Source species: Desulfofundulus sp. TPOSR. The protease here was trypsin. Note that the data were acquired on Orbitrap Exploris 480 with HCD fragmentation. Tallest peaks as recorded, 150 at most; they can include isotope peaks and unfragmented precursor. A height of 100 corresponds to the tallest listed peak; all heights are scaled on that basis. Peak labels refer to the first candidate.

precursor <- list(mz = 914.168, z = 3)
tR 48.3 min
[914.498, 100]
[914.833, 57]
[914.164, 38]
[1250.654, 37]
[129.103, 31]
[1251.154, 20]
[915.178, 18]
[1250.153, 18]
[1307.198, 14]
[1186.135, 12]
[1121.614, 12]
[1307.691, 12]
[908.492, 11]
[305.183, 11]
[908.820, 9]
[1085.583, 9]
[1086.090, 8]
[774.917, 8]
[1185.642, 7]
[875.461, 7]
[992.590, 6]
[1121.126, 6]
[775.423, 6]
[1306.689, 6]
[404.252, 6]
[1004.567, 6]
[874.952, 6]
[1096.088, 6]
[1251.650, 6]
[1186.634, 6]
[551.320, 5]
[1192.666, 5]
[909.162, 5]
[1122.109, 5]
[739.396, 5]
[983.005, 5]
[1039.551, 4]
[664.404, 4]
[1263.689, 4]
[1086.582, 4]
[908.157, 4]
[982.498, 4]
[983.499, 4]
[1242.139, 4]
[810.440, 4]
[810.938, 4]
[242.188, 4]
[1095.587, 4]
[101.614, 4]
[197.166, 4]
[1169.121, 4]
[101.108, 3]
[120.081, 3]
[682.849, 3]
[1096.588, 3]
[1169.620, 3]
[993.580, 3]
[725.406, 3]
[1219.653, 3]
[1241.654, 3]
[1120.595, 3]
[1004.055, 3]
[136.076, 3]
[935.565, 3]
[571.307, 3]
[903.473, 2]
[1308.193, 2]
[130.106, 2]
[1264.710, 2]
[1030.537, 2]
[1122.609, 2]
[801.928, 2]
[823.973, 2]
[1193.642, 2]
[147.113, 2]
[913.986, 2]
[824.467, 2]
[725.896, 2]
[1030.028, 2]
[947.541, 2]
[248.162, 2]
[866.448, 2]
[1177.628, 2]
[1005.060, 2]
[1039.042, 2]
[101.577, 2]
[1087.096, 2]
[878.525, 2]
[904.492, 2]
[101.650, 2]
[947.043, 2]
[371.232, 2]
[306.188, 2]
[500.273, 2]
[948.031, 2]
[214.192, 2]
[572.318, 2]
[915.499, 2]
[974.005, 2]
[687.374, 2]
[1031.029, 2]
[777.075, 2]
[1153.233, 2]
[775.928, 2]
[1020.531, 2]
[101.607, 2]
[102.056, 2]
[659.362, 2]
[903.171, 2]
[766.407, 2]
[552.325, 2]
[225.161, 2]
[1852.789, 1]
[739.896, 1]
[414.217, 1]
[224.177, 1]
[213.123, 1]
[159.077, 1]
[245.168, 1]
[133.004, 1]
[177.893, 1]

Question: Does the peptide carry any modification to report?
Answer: Negative.

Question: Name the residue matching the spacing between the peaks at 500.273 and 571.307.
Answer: Observed difference: 71.034. Matching residue: alanine (A). Residue mass: 71.037.

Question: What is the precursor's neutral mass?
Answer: By the relation M = (m/z − 1.00728) × 3, M is 2739.482 Da.

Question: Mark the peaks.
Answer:
| m/z | ion |
|---|---|
| 147.113 | y1 +K |
| 248.162 | y2 +T |
| 305.183 | y3 +G |
| 404.252 | y4 +V |
| 551.320 | y5 +F |
| 664.404 | y6 +L |
| 878.525 | y8 +TI |
| 935.565 | y9 +G |
| 992.590 | y10 +G |
| 1121.614 | y11 +E |
| 1192.666 | y12 +A |
| 1263.689 | y13 +A |
| 823.973 | y16^2 +RNL |
| 947.043 | y18^2 +FV |
| 1004.055 | y19^2 +N |
| 1085.583 | y20^2 +Y |
| 1121.126 | y21^2 +A |
| 1185.642 | y22^2 +E |
| 1250.153 | y23^2 +E |
| 1306.689 | y24^2 +I |
| 242.188 | b2 +KI |
| 371.232 | b3 +E |
| 500.273 | b4 +E |
| 571.307 | b5 +A |
| 1250.654 | b10 |
| 682.849 | b11^2 +N |
| 739.396 | b12^2 +L |
| 774.917 | b13^2 +A |
| 810.440 | b14^2 +A |
| 874.952 | b15^2 +E |
| 903.473 | b16^2 +G |
| 982.498 | b18^2 +GT |
| 1039.042 | b19^2 +I |
| 1095.587 | b20^2 +L |
| 1169.121 | b21^2 +F |
| 129.103 | y1-H2O |
| 1241.654 | y23-NH3^2 |
| 224.177 | b2-H2O |
| 225.161 | b2-NH3 |
| 766.407 | b13-NH3^2 |
| 801.928 | b14-NH3^2 |
| 866.448 | b15-NH3^2 |
| 974.005 | b18-NH3^2 |
| 1030.028 | b19-H2O^2 |
| 101.108 | a1 |
| 214.192 | a2 |
| 908.157 | prec-H2O^3 |
| 908.492 | prec-NH3^3 |
| 914.164 | prec^3 |
| 159.077 | int(GT) |
| 102.056 | E immonium |
| 120.081 | F immonium |
| 136.076 | Y immonium |
| 130.106 | y1-H2O 13C |
| 306.188 | y3 13C |
| 552.325 | y5 13C |
| 739.896 | b12^2 13C |
| 775.423 | b13^2 13C |
| 775.928 | b13^2 13C2 |
| 810.938 | b14^2 13C |
| 824.467 | y16^2 13C |
| 875.461 | b15^2 13C |
| 908.820 | prec-NH3^3 13C |
| 909.162 | prec-NH3^3 13C2 |
| 914.498 | prec^3 13C |
| 914.833 | prec^3 13C2 |
| 947.541 | y18^2 13C |
| 983.005 | b18^2 13C |
| 983.499 | b18^2 13C2 |
| 1030.537 | b19-H2O^2 13C |
| 1039.551 | b19^2 13C |
| 1086.090 | y20^2 13C |
| 1086.582 | y20^2 13C2 |
| 1096.088 | b20^2 13C |
| 1096.588 | b20^2 13C2 |
| 1122.609 | y11 13C |
| 1169.620 | b21^2 13C |
| 1186.135 | y22^2 13C |
| 1186.634 | y22^2 13C2 |
| 1251.650 | b10 13C |
| 1307.198 | y24^2 13C |
| 1307.691 | y24^2 13C2 |
| 1308.193 | y24^2 13C3 |

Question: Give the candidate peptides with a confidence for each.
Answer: KIEEAYNFVRNLAAEGGTILFVGTK, very strong